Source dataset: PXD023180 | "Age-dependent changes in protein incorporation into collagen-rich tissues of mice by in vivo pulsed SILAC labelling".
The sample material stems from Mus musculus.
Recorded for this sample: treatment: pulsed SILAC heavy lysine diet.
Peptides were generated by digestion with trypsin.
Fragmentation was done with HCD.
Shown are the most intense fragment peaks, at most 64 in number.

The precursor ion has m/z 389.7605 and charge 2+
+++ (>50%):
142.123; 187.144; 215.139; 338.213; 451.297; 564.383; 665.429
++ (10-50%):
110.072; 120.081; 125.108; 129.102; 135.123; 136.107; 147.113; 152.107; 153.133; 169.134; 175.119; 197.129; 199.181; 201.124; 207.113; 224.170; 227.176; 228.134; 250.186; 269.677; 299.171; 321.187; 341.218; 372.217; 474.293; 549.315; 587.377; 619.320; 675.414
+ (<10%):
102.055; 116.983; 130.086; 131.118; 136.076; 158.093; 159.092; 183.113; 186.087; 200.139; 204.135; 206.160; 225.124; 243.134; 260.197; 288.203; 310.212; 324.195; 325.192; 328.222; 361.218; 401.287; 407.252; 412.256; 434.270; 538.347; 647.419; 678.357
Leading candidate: LTLLNAK(+6.02) (high)
Mods: a heavy SILAC label on K7; Elemental formula: C29[13C]6H65N9O10; Monoisotopic mass: 777.5056 Da; Matched intensity: 59%; Bond coverage: 6 of 6; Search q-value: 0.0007; From protein: Mimecan (Ogn, Q62000); Stretches of unproven order: none
Peak labels: 135.123 is y1-H2O, 136.107 is y1-NH3, 153.133 is y1, 158.093 is internal NA-CO, 186.087 is internal NA, 187.144 is a2, 197.129 is b2-H2O, 199.181 is internal LL-CO, 200.139 is internal LN-CO, 206.160 is y2-H2O, 215.139 is b2, 224.170 is y2, 227.176 is internal LL, 228.134 is internal LN, 299.171 is internal LNA, 310.212 is b3-H2O, 321.187 is y3-NH3, 328.222 is b3, 338.213 is y3, 341.218 is internal LLN, 412.256 is internal LLNA, 434.270 is y4-NH3, 451.297 is y4, 564.383 is y5, 647.419 is y6-H2O, 665.429 is y6